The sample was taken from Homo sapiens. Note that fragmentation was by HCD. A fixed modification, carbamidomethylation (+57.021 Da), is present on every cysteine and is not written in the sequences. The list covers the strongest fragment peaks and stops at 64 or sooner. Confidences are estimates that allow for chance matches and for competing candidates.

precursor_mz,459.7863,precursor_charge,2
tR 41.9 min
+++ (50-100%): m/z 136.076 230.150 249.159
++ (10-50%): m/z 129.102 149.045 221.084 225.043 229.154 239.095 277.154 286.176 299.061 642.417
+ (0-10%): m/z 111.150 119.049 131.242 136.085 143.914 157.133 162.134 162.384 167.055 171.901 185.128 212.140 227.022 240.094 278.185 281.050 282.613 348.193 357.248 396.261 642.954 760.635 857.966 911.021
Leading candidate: YLAITKPL [leaning] or YIAITKPL [doubtful]
The sequence fits with Ile and with Leu.
Measured neutral mass: 917.558 Da
Fragment annotation (top candidate): Imm-Y at 136.076, int. LA-CO at 157.133, int. LA at 185.128, int. TK-H2O at 212.140, y2 at 229.154, int. TK at 230.150, a2 at 249.159, b2 at 277.154, int. AIT at 286.176, b3 at 348.193, y3 at 357.248, y6 at 642.417